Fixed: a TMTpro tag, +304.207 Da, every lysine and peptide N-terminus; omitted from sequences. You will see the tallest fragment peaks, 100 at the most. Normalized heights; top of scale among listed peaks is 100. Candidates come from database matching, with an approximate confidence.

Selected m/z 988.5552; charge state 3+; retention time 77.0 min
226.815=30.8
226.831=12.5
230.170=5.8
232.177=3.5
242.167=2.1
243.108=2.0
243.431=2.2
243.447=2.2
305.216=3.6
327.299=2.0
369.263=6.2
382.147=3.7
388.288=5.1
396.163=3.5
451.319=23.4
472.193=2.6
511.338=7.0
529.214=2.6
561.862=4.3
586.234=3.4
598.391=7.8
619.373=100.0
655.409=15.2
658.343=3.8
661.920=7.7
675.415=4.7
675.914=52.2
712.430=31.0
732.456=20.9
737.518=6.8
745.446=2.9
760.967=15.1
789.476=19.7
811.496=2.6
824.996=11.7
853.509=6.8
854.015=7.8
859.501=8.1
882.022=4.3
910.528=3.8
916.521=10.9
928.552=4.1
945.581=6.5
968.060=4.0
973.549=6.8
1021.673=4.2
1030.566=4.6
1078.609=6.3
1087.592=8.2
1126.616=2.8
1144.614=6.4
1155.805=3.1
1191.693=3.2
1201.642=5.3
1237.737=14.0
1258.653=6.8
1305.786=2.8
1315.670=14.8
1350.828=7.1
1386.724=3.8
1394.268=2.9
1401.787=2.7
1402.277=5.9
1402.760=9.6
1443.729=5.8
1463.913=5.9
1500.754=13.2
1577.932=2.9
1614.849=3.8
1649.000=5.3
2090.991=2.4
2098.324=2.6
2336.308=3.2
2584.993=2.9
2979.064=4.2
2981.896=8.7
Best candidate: KGLNTDILGGAGGGGGGGGFGGFK 0.99
Calculated mass: 2962.6446 Da | Mass error: -0.3 ppm | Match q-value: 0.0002 | Source protein: Uncharacterized protein (Bd0149, Q6MRD8) | Residues: 406-429 | Precursor neutral mass: 2962.644 Da
What each peak is: 243.108 -> int. GGAG, 305.216 -> whole tag, 369.263 -> b1 2+, 451.319 -> y1, 511.338 -> b4 2+, 561.862 -> b5 2+, 598.391 -> y2, 619.373 -> b6 2+, 655.409 -> y3, 658.343 -> y13 2+, 675.914 -> b7 2+, 712.430 -> y4, 732.456 -> b8 2+, 737.518 -> b1, 760.967 -> b9 2+, 789.476 -> b10 2+, 824.996 -> b11 2+, 853.509 -> b12 2+, 854.015 -> b12 2+ 13C, 859.501 -> y5, 882.022 -> b13 2+, 910.528 -> b14 2+, 916.521 -> y6, 973.549 -> y7, 1021.673 -> b4, 1030.566 -> y8, 1087.592 -> y9, 1126.616 -> b20 2+, 1144.614 -> y10, 1201.642 -> y11, 1237.737 -> b6, 1258.653 -> y12, 1315.670 -> y13, 1350.828 -> b7, 1386.724 -> y14, 1443.729 -> y15, 1463.913 -> b8, 1500.754 -> y16, 1577.932 -> b10, 1649.000 -> b11

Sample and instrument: Taxonomy: Bdellovibrio bacteriovorus HD100. Recorded for this sample: strain: HD100 and K-12 MG1655; material: cell pellet; genotype: wild type; medium: Ca/HEPES buffer. Digest: trypsin. Spectra were acquired on Orbitrap Fusion Lumos.